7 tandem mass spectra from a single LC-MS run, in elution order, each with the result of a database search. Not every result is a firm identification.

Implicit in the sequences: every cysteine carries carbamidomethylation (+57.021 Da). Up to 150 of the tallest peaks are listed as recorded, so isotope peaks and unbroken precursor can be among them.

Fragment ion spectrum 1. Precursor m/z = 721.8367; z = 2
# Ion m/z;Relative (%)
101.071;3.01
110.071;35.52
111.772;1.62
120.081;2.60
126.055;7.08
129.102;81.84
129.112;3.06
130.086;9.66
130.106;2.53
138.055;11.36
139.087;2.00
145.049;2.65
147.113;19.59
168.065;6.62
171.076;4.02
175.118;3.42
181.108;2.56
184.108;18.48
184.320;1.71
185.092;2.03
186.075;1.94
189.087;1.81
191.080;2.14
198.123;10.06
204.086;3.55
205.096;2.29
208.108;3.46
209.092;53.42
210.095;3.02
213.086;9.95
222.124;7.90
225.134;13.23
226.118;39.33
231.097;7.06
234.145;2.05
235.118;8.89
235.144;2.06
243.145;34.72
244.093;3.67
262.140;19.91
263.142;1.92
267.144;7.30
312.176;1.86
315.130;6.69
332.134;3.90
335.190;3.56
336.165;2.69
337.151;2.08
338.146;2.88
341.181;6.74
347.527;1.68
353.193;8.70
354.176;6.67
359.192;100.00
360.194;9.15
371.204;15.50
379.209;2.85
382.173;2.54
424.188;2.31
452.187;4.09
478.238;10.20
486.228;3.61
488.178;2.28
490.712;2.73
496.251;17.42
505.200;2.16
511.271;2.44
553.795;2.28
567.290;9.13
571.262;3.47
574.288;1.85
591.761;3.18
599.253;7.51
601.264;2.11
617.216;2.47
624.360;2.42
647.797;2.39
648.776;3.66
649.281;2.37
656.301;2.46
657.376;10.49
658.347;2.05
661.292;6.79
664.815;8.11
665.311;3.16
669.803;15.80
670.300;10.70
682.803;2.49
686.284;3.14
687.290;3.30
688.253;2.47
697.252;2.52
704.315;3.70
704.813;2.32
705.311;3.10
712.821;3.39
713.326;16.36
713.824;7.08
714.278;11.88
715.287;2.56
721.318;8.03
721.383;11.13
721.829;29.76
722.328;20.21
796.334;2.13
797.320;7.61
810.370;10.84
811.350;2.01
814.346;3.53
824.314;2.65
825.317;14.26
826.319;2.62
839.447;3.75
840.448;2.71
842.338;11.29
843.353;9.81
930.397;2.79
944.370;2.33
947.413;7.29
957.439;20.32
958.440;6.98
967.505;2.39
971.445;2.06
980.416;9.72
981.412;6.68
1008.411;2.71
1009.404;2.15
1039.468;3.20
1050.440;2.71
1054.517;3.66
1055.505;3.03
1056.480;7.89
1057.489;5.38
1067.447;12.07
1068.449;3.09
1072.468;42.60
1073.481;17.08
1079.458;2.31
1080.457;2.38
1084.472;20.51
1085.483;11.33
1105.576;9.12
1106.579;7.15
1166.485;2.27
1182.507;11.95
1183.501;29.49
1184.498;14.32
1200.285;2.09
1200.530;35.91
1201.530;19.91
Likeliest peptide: NKQDFNEAHPDK [0.99]
Modified residues: none
Formula: C61H91N19O22
Calculated monoisotopic mass: 1441.6586 Da
Protein match: LMAN1 (MEDL_21313, A0A8S3REJ3)
Order not shown by the fragments: N6-E7
Ions assigned:
| m/z | ion |
|---|---|
| 147.113 | y1+ |
| 262.140 | y2+ |
| 359.192 | y3+ |
| 496.251 | y4+ |
| 567.290 | y5+ |
| 810.370 | y7+ |
| 957.439 | y8+ |
| 1072.468 | y9+ |
| 1200.530 | y10+ |
| 664.815 | y11++ |
| 243.145 | b2+ |
| 371.204 | b3+ |
| 486.228 | b4+ |
| 947.413 | b8+ |
| 1084.472 | b9+ |
| 648.776 | b11++ |
| 129.102 | y1-H2O+ |
| 130.086 | y1-NH3+ |
| 341.181 | y3-H2O+ |
| 478.238 | y4-H2O+ |
| 1182.507 | y10-H2O+ |
| 1183.501 | y10-NH3+ |
| 591.761 | y10-H2O++ |
| 656.301 | y11-NH3++ |
| 225.134 | b2-H2O+ |
| 226.118 | b2-NH3+ |
| 353.193 | b3-H2O+ |
| 354.176 | b3-NH3+ |
| 930.397 | b8-NH3+ |
| 1067.447 | b9-NH3+ |
| 1056.480 | a9+ |
| 712.821 | precursor-H2O++ |
| 713.326 | precursor-NH3++ |
| 185.092 | PD-CO internal |
| 213.086 | PD internal |
| 235.118 | HP internal |
| 244.093 | QD internal |
| 315.130 | NEA internal |
| 338.146 | EAH internal |
| 452.187 | NEAH internal |
| 101.071 | Imm-Q |
| 110.071 | Imm-H |
| 120.081 | Imm-F |
| 130.106 | y1-H2O+ isotope |
| 263.142 | y2+ isotope |
| 360.194 | y3+ isotope |
| 649.281 | b11++ isotope |
| 665.311 | y11++ isotope |
| 713.824 | precursor-NH3++ isotope |
| 958.440 | y8+ isotope |
| 1057.489 | a9+ isotope |
| 1068.449 | b9-NH3+ isotope |
| 1085.483 | b9+ isotope |
| 1184.498 | y10-NH3+ isotope |
| 1201.530 | y10+ isotope |

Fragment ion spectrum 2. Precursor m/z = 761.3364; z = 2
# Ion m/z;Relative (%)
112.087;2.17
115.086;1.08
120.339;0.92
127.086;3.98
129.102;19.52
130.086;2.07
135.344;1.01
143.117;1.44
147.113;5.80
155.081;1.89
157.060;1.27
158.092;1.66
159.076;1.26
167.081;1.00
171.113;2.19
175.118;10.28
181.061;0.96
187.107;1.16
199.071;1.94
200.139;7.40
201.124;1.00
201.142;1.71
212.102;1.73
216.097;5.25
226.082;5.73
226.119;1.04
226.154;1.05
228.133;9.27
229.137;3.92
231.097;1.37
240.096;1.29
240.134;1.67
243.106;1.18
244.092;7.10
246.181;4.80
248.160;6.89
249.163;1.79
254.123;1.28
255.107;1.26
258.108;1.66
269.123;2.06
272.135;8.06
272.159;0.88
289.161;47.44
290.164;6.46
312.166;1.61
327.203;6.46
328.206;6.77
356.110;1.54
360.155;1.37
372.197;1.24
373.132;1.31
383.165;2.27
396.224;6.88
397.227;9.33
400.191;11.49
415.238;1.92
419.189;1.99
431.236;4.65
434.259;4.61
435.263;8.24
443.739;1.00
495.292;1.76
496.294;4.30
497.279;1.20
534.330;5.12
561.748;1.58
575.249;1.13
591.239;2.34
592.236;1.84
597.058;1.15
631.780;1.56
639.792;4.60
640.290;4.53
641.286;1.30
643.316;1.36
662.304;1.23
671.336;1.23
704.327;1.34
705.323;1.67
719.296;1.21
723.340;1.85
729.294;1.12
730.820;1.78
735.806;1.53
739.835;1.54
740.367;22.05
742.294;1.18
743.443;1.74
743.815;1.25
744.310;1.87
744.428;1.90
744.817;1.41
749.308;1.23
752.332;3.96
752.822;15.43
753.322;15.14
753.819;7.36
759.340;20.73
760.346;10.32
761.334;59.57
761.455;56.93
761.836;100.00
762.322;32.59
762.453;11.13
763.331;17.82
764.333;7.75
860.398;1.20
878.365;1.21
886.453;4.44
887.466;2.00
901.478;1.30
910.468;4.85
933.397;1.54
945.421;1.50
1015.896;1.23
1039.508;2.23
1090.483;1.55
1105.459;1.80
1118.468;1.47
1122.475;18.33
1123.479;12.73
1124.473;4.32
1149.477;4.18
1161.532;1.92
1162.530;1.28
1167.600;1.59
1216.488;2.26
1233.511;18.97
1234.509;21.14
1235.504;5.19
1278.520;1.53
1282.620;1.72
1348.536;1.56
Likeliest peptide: NERPFDTSGNDNR [0.99]
Modified residues: none
Formula: C60H92N22O25
Calculated monoisotopic mass: 1520.6604 Da
Protein match: NRCAM (MEDL_4160, A0A8S3Q1P9)
Order not shown by the fragments: N1-E2, P4-F5, T7-S8, G9-N10
Ions assigned:
| m/z | ion |
|---|---|
| 175.118 | y1+ |
| 289.161 | y2+ |
| 575.249 | y5+ |
| 878.365 | y8+ |
| 1122.475 | y10+ |
| 561.748 | y10++ |
| 639.792 | y11++ |
| 244.092 | b2+ |
| 400.191 | b3+ |
| 759.340 | b6+ |
| 1118.468 | b10+ |
| 1233.511 | b11+ |
| 158.092 | y1-NH3+ |
| 272.135 | y2-NH3+ |
| 1105.459 | y10-NH3+ |
| 226.082 | b2-H2O+ |
| 383.165 | b3-NH3+ |
| 1216.488 | b11-NH3+ |
| 216.097 | a2+ |
| 372.197 | a3+ |
| 1090.483 | a10+ |
| 752.332 | precursor-H2O++ |
| 752.822 | precursor-NH3++ |
| 761.334 | precursor++ |
| 360.155 | PFD internal |
| 112.087 | Imm-R-NH3 |
| 290.164 | y2+ isotope |
| 640.290 | y11++ isotope |
| 753.322 | precursor-NH3++ isotope |
| 753.819 | precursor-NH3++ 2nd isotope |
| 760.346 | b6+ isotope |
| 761.836 | precursor++ isotope |
| 1123.479 | y10+ isotope |
| 1124.473 | y10+ 2nd isotope |
| 1234.509 | b11+ isotope |
| 1235.504 | b11+ 2nd isotope |

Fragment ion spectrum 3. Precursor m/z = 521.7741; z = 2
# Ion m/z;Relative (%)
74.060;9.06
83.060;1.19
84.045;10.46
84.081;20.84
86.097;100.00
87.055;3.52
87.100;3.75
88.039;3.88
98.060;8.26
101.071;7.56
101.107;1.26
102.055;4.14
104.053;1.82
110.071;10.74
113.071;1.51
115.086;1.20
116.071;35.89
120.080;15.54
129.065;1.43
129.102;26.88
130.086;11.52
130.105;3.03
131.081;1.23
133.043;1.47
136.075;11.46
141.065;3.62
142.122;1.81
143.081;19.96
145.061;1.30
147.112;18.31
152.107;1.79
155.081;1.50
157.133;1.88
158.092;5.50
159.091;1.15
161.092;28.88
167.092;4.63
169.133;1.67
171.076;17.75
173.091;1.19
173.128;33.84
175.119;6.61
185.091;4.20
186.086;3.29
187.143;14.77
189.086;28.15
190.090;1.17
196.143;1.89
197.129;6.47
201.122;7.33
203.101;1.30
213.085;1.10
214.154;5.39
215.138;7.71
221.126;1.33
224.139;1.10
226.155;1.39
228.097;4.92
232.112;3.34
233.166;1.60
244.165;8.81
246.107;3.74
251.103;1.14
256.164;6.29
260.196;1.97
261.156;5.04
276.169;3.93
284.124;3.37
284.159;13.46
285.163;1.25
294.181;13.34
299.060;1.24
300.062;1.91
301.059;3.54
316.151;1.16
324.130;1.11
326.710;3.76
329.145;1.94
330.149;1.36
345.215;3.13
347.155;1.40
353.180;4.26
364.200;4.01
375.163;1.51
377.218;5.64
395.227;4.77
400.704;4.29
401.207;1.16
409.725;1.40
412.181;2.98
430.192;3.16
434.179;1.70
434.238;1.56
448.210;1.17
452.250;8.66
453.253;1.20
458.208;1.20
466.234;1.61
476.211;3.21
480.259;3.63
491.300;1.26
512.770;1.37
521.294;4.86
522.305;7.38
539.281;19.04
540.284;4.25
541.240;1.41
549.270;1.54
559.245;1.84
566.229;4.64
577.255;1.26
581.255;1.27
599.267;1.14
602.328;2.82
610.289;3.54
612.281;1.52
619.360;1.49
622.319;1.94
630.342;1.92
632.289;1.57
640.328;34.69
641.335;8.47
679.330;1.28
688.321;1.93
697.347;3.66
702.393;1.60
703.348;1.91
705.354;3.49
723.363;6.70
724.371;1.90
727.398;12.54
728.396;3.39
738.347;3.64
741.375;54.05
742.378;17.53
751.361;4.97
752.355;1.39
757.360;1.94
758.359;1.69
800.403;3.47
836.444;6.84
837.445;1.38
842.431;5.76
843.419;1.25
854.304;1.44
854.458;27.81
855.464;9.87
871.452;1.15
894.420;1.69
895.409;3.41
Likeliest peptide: TVDPGEVTPK [0.90]
Modified residues: none
Formula: C45H75N11O17
Calculated monoisotopic mass: 1041.5342 Da
Protein match: ALS2 (MEDL_54296, A0A8S3UIG8)
Order not shown by the fragments: T1-V2, G5-E6
Ions assigned:
| m/z | ion |
|---|---|
| 147.112 | y1+ |
| 244.165 | y2+ |
| 345.215 | y3+ |
| 630.342 | y6+ |
| 727.398 | y7+ |
| 364.200 | y7++ |
| 842.431 | y8+ |
| 201.122 | b2+ |
| 316.151 | b3+ |
| 599.267 | b6+ |
| 129.102 | y1-H2O+ |
| 130.086 | y1-NH3+ |
| 226.155 | y2-H2O+ |
| 581.255 | b6-H2O+ |
| 74.060 | a1+ |
| 173.128 | a2+ |
| 512.770 | precursor-H2O++ |
| 84.045 | Imm-E-H2O |
| 84.081 | Imm-K-NH3 |
| 88.039 | Imm-D |
| 101.107 | Imm-K |
| 102.055 | Imm-E |
| 130.105 | y1-H2O+ isotope |
| 728.396 | y7+ isotope |

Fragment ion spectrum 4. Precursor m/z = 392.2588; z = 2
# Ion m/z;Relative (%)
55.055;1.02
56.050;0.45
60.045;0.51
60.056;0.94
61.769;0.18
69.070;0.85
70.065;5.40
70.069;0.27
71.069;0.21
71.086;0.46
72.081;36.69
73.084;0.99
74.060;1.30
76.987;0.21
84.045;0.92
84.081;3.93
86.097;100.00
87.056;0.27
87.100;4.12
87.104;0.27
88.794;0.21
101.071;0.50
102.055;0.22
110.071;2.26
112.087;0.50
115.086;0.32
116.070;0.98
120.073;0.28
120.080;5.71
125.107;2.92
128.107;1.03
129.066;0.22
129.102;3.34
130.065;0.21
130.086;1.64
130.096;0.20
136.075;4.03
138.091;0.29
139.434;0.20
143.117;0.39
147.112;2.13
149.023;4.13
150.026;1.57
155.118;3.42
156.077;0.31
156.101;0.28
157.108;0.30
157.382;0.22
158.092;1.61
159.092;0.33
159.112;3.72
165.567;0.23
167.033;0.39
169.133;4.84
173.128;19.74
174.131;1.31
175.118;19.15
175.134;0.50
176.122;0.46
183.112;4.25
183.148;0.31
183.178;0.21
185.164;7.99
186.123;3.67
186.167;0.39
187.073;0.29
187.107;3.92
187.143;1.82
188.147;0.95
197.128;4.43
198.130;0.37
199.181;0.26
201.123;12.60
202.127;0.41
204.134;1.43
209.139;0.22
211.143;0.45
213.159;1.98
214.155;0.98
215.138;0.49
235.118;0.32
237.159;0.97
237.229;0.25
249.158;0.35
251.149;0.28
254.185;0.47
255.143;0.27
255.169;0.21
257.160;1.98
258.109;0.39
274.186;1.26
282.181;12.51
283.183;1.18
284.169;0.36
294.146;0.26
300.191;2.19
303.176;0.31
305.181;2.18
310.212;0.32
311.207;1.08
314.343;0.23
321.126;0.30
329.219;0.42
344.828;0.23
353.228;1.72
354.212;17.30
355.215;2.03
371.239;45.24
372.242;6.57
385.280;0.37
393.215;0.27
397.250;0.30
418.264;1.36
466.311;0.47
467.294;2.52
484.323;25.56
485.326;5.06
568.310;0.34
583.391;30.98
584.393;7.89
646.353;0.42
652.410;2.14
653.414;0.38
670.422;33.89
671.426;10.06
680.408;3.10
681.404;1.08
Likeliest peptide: no reliable match

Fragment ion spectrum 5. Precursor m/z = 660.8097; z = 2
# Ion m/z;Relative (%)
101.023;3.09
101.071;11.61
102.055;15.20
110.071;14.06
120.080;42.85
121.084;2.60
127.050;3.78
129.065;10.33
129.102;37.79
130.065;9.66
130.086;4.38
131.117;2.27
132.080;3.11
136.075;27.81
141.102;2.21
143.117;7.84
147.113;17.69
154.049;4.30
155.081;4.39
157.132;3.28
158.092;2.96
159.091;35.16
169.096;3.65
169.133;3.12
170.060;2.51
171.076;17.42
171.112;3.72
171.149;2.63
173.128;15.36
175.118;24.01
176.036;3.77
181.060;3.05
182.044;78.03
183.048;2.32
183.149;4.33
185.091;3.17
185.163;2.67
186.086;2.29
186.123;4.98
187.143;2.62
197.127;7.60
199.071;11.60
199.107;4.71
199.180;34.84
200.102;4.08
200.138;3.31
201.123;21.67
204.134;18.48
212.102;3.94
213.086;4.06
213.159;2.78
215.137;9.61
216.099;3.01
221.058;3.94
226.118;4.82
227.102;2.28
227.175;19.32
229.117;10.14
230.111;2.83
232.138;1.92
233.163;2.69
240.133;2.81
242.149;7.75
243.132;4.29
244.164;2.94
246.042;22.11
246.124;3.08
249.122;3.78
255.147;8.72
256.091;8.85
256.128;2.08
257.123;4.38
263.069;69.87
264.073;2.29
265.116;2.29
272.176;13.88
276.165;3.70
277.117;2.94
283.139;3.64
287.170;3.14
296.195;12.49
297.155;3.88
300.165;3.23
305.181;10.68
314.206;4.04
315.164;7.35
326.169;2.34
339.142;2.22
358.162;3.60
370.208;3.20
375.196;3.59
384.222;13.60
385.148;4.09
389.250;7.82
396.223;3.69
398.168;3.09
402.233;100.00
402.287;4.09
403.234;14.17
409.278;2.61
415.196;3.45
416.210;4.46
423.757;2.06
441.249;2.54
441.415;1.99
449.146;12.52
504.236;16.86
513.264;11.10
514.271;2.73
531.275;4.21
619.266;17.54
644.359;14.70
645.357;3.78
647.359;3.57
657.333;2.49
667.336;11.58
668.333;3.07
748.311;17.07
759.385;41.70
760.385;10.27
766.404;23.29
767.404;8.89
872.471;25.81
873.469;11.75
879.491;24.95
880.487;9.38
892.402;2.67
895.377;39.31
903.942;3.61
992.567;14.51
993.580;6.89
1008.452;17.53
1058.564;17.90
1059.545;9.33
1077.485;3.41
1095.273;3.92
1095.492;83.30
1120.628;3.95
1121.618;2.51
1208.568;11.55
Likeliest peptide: DM(ox)WIDLEPTGK [0.99]
Modified residues: oxidation on M2
Formula: C58H89N13O20S
Calculated monoisotopic mass: 1319.6068 Da
Order not shown by the fragments: D1-M2
Ions assigned:
| m/z | ion |
|---|---|
| 147.113 | y1+ |
| 204.134 | y2+ |
| 305.181 | y3+ |
| 402.233 | y4+ |
| 531.275 | y5+ |
| 644.359 | y6+ |
| 759.385 | y7+ |
| 872.471 | y8+ |
| 263.069 | b2+ |
| 449.146 | b3+ |
| 129.102 | y1-H2O+ |
| 130.086 | y1-NH3+ |
| 186.123 | y2-H2O+ |
| 287.170 | y3-H2O+ |
| 384.222 | y4-H2O+ |
| 513.264 | y5-H2O+ |
| 199.071 | b2-CH4SO+ |
| 385.148 | b3-CH4SO+ |
| 256.128 | PTG internal |
| 358.162 | DLE internal |
| 415.196 | WID internal |
| 102.055 | Imm-E |
| 159.091 | Imm-W |
| 264.073 | b2+ isotope |
| 403.234 | y4+ isotope |
| 514.271 | y5-H2O+ isotope |
| 645.357 | y6+ isotope |
| 760.385 | y7+ isotope |
| 873.469 | y8+ isotope |

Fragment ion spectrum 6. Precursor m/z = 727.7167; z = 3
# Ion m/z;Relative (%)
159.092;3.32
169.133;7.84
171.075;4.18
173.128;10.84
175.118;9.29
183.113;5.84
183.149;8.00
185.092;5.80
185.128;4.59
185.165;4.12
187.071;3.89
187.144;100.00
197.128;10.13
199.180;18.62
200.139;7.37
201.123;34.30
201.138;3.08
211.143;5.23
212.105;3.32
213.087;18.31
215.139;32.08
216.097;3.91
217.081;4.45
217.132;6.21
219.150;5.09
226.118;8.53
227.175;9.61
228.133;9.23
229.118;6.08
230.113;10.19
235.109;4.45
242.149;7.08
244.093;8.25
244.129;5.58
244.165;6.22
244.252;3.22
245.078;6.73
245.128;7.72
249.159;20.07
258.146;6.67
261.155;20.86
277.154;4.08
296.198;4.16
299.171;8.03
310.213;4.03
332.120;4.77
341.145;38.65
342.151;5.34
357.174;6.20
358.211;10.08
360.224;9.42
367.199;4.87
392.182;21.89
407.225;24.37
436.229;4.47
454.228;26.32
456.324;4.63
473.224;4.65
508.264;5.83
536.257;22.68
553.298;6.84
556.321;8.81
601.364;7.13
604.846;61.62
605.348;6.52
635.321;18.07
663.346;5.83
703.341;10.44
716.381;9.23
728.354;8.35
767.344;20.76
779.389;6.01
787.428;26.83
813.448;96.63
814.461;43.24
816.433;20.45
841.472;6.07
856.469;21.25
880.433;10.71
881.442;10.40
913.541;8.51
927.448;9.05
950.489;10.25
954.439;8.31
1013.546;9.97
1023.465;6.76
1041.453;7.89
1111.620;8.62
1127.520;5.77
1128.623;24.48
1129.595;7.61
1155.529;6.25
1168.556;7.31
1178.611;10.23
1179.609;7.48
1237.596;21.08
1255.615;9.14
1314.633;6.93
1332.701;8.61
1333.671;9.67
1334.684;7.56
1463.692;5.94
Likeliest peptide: TLNLNGHVGFDSLPDQLVNK [0.90]
Modified residues: none
Formula: C96H153N27O31
Calculated monoisotopic mass: 2180.1226 Da
Protein match: Septin (MEDL_22122, A0A8S3RF37)
Order not shown by the fragments: T1-L2, N3-V8, G9-D11, Q16-L17, N19-K20
Ions assigned:
| m/z | ion |
|---|---|
| 261.155 | y2+ |
| 360.224 | y3+ |
| 601.364 | y5+ |
| 716.381 | y6+ |
| 813.448 | y7+ |
| 407.225 | y7++ |
| 1013.546 | y9+ |
| 1332.701 | y12+ |
| 215.139 | b2+ |
| 1168.556 | b11+ |
| 1255.615 | b12+ |
| 244.129 | y2-NH3+ |
| 197.128 | b2-H2O+ |
| 1237.596 | b12-H2O+ |
| 187.144 | a2+ |
| 341.145 | PDQ internal |
| 357.174 | DQL internal |
| 454.228 | LPDQ internal |
| 553.298 | PDQLV internal |
| 342.151 | PDQ internal isotope |

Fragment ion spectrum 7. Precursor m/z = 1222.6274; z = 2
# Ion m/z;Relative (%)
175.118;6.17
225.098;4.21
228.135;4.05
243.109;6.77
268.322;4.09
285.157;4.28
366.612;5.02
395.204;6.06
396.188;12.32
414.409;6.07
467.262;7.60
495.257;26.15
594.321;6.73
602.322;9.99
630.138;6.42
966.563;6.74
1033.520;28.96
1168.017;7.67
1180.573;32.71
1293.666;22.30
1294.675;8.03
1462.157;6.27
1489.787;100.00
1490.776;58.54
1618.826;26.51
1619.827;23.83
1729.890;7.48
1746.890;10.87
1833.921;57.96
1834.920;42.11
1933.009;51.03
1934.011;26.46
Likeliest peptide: QNIGVVSQEPVLFGCTIAENIR [0.99]
Modified residues: only the fixed ones
Formula: C106H174N30O34S
Calculated monoisotopic mass: 2443.2529 Da
Order not shown by the fragments: Q1-N2, I3-V5, P10-V11, G14-T16, A18-I21
Ions assigned:
| m/z | ion |
|---|---|
| 175.118 | y1+ |
| 602.322 | y5+ |
| 1033.520 | y9+ |
| 1180.573 | y10+ |
| 1293.666 | y11+ |
| 1489.787 | y13+ |
| 1618.826 | y14+ |
| 1746.890 | y15+ |
| 1833.921 | y16+ |
| 1933.009 | y17+ |
| 243.109 | b2+ |
| 1729.890 | b16+ |
| 225.098 | b2-H2O+ |
| 395.204 | b4-H2O+ |
| 396.188 | b4-NH3+ |
| 495.257 | b5-NH3+ |
| 594.321 | b6-NH3+ |
| 228.135 | NI internal |
| 285.157 | NIG internal |
| 1294.675 | y11+ isotope |
| 1619.827 | y14+ isotope |
| 1834.920 | y16+ isotope |
| 1934.011 | y17+ isotope |

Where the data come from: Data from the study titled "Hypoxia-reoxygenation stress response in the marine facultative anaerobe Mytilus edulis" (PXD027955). Sampled organism(s): Mytilus edulis. Conditions of this sample: material: digestive gland mitochondria; extract: phosphoprotein enrichment; treatment: normoxic control. The digestion used trypsin. Measured on Q Exactive.